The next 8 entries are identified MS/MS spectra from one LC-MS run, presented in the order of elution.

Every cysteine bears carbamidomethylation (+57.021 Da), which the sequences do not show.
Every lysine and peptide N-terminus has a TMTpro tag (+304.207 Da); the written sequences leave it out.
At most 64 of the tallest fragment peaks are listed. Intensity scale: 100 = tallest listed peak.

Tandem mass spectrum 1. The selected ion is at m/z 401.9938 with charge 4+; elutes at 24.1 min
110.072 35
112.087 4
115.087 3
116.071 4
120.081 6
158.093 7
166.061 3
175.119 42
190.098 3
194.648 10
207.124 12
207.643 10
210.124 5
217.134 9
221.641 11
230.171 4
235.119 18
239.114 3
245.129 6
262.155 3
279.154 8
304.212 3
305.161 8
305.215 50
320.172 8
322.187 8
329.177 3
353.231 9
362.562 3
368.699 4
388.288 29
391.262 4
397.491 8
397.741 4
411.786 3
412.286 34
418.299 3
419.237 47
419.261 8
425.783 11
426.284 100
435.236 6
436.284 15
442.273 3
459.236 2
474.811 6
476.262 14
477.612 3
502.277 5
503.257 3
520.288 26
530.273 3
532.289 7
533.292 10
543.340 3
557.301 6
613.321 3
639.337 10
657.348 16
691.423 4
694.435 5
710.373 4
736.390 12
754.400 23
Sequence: NKPHTPFR
Probability: 0.99
Calculated mass: 1603.9444 Da
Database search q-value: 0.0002
Annotated peaks:
426.284,b2²⁺
305.215,tag ion
419.237,y3
175.119,y1
110.072,Imm-H
520.288,y4
754.400,y6
235.119,int PH
657.348,y5
207.124,int PH-CO
736.390,y6-H2O
639.337,y5-H2O
217.134,int PF-CO
322.187,y2
419.261,b1
305.161,y2-NH3
320.172,y5-H2O²⁺
397.491,precursor-H2O⁴⁺
158.093,y1-NH3
474.811,b3²⁺
120.081,Imm-F
245.129,int PF
502.277,y4-H2O
210.124,y3²⁺
368.699,y6-H2O²⁺
391.262,a1
112.087,Imm-R-NH3
397.741,precursor-NH3⁴⁺
239.114,int HT
362.562,b4³⁺
543.340,b4²⁺
503.257,y4-NH3
329.177,y5²⁺

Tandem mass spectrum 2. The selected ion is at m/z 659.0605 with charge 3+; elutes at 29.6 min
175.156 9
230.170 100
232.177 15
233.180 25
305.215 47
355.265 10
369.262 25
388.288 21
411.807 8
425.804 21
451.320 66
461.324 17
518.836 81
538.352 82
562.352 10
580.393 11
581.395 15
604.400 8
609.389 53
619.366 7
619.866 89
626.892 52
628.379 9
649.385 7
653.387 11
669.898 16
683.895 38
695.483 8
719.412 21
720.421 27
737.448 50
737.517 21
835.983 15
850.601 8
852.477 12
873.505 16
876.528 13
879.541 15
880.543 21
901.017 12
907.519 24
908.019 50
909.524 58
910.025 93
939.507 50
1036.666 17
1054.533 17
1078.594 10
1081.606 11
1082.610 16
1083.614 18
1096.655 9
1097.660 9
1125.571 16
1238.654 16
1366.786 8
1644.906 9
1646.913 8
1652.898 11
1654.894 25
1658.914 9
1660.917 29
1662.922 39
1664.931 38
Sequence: KLADSDQASK
Probability: 0.99
Calculated mass: 1974.1567 Da
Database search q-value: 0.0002
Taxon: Homo sapiens
Annotated peaks:
619.866,b6²⁺
538.352,y2
518.836,b4²⁺
451.320,y1
609.389,y3
737.448,y4
939.507,y6
305.215,tag ion
683.895,b7²⁺
720.421,y4-NH3
369.262,b1²⁺
719.412,b8²⁺
425.804,b2²⁺
737.517,b1
461.324,b3²⁺
1054.533,y7
1036.666,b4
1125.571,y8
1238.654,y9
852.477,y5
653.387,precursor-NH3³⁺
562.352,b5²⁺
850.601,b2
1366.786,b7

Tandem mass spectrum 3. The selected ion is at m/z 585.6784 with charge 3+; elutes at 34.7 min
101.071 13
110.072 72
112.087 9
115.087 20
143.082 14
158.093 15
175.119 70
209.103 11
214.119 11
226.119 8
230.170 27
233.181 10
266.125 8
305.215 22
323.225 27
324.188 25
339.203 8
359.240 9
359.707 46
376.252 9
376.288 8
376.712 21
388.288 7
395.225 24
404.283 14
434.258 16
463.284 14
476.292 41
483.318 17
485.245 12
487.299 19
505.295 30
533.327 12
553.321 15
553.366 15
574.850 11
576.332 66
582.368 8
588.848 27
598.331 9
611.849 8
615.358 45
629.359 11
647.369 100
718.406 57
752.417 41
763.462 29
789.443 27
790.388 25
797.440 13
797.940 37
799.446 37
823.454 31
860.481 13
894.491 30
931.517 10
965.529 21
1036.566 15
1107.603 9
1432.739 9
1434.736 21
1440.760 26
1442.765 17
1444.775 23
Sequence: VEKPTMQASR
Probability: 0.90
Calculated mass: 1754.0006 Da
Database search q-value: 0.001
Taxon: Homo sapiens
Annotated peaks:
175.119,y1
790.388,y7
305.215,tag ion
483.318,b3²⁺
158.093,y1-NH3
404.283,b1
101.071,Imm-Q
533.327,b2
112.087,Imm-R-NH3
582.368,b5²⁺
376.288,a1
611.849,y8²⁺

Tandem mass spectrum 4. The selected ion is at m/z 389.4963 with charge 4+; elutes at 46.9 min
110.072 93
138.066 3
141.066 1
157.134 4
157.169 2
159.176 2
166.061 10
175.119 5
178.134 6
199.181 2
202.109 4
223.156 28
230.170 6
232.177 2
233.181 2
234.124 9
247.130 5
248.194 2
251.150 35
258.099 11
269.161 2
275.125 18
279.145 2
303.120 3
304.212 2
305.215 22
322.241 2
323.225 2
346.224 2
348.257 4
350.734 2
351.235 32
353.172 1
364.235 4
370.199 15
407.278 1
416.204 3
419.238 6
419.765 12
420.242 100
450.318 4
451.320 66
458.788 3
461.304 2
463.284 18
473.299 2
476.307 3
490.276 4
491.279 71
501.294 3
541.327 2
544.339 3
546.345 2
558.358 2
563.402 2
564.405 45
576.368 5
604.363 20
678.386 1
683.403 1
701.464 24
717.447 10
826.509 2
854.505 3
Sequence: DALLHHIK
Probability: 0.99
Calculated mass: 1553.9539 Da
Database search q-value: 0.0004
Taxon: Homo sapiens
Annotated peaks:
420.242,b1
110.072,Imm-H
491.279,b2
451.320,y1
564.405,y2
251.150,int LH
351.235,y3²⁺
223.156,int LH-CO
701.464,y3
305.215,tag ion
604.363,b3
275.125,int HH
463.284,a2
419.765,y4²⁺
717.447,b4
247.130,int HH-CO
576.368,a3
364.235,int LLH
854.505,b5
476.307,y5²⁺
501.294,int LLHH
826.509,a5

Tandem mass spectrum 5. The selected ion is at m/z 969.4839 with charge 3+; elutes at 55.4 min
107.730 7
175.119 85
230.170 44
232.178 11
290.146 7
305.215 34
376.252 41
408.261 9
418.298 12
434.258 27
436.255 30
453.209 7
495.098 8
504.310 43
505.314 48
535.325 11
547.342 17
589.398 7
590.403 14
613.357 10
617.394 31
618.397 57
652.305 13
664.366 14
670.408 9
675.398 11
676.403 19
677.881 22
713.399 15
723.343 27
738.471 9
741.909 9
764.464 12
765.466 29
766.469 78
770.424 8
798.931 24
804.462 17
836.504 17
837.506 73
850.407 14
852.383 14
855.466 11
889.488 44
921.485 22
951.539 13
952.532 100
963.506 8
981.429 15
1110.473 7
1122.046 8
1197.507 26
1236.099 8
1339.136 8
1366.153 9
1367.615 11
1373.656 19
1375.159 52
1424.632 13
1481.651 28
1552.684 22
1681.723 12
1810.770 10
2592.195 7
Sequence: MVEKEEAGGGISEEEAAQYDR
Probability: 0.99
Calculated mass: 2905.4261 Da
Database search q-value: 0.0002
Taxon: Homo sapiens
Annotated peaks:
175.119,y1
305.215,tag ion
436.255,b1
1481.651,y14
723.343,y6
1197.507,y10
798.931,b10²⁺
677.881,b6²⁺
1552.684,y15
981.429,y8
713.399,b7²⁺
852.383,y7
664.366,b3
1424.632,y13
652.305,y5
1681.723,y16
535.325,b2
855.466,b11²⁺
1367.615,y12
1810.770,y17
613.357,b5²⁺
408.261,a1
741.909,b8²⁺
770.424,b9²⁺
1122.046,y18²⁺
1236.099,y20²⁺
963.506,b13²⁺
1110.473,y9
290.146,y2
453.209,y3

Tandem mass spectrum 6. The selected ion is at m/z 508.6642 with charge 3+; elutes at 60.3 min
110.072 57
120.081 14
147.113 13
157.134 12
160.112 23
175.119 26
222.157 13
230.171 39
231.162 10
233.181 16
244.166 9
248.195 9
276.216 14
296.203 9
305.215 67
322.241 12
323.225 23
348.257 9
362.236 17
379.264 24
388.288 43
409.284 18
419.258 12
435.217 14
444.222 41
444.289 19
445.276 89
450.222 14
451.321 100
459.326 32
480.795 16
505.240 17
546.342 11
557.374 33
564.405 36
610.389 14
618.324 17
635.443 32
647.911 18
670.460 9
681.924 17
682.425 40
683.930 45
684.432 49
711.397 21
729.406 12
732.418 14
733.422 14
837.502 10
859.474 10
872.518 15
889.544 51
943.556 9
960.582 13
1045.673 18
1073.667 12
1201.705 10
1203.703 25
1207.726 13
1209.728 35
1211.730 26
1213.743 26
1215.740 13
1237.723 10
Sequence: RLISDALK
Probability: 0.99
Calculated mass: 1522.9692 Da
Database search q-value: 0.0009
Taxon: Homo sapiens
Annotated peaks:
451.321,y1
445.276,b5²⁺
305.215,tag ion
889.544,b5
564.405,y2
557.374,b2-NH3
635.443,y3
1045.673,a7
480.795,b6²⁺
872.518,b5-NH3
960.582,b6
419.258,y5²⁺
1073.667,b7
231.162,b1²⁺
837.502,y5
670.460,b3-NH3
943.556,b6-NH3

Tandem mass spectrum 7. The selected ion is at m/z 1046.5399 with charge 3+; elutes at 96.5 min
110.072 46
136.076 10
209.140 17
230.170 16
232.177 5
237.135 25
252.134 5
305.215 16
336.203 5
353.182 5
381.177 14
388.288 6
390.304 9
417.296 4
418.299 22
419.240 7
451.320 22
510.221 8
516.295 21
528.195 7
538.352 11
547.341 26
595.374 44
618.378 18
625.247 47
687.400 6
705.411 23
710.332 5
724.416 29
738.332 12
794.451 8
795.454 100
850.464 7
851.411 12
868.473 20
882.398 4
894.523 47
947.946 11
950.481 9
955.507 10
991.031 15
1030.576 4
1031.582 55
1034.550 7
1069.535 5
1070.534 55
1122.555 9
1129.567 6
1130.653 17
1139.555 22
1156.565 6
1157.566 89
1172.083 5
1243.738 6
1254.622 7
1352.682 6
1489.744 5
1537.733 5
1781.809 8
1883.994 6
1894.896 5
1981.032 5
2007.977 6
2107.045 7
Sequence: LEASYSDSPPGEEDLLVHVAEGSK
Probability: 0.99
Calculated mass: 3136.6061 Da
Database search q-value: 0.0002
Taxon: Homo sapiens
Annotated peaks:
795.454,y5
1157.566,b8
1070.534,b7
1031.582,y7
894.523,y6
625.247,int PPGEED
110.072,Imm-H
595.374,y3
724.416,y4
547.341,b2
237.135,int VH
705.411,b4
451.320,y1
418.299,b1
1139.555,b8-H2O
516.295,y7²⁺
868.473,b5
618.378,b3
1130.653,y8
209.140,int VH-CO
305.215,tag ion
991.031,y16²⁺
381.177,int PPGE
538.352,y2
955.507,b6
136.076,Imm-Y
390.304,a1
1122.555,b18²⁺
1781.809,b14
510.221,int PPGEE
2107.045,b17
1254.622,b9
1034.550,y17²⁺
850.464,b5-H2O
528.195,int PGEED
1243.738,y9
1883.994,y15
687.400,b4-H2O
1129.567,a8
2007.977,b16
336.203,int VHV
252.134,int PPG
1537.733,b12
1894.896,b15
1172.083,b19²⁺

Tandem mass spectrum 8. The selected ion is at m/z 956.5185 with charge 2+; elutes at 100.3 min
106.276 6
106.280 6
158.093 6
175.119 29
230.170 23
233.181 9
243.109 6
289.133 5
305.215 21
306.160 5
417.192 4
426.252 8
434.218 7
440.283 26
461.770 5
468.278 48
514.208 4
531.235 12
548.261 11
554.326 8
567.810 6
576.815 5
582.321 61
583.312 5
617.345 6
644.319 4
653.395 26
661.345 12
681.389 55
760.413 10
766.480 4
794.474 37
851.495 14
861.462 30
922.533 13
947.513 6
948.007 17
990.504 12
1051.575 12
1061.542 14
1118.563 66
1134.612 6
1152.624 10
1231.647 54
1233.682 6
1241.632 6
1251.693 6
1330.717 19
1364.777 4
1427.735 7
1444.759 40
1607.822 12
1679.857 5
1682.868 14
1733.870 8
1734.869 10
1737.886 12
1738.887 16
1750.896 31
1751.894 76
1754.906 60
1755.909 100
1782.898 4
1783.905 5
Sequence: YNVLGAETVLNQMR
Probability: 0.99
Calculated mass: 1911.0209 Da
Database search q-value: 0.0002
Taxon: Homo sapiens
Annotated peaks:
1118.563,y10
582.321,b2
681.389,b3
1231.647,y11
468.278,b1
1444.759,y13
794.474,b4
861.462,y7
175.119,y1
653.395,a3
440.283,a1
305.215,tag ion
1330.717,y12
948.007,precursor-NH3²⁺
1061.542,y9
851.495,b5
922.533,b6
531.235,y4-NH3
661.345,y5
1051.575,b7
990.504,y8
548.261,y4
1152.624,b8
760.413,y6
554.326,a2
1427.735,y13-NH3
434.218,y3
947.513,precursor-H2O²⁺
1233.682,b9-H2O
158.093,y1-NH3
1134.612,b8-H2O
243.109,int NQ
1251.693,b9
306.160,y2
289.133,y2-NH3
766.480,a4
644.319,y5-NH3
417.192,y3-NH3
1364.777,b10

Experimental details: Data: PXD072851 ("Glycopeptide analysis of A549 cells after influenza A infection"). The digest was prepared with trypsin. MS/MS fragmentation: HCD.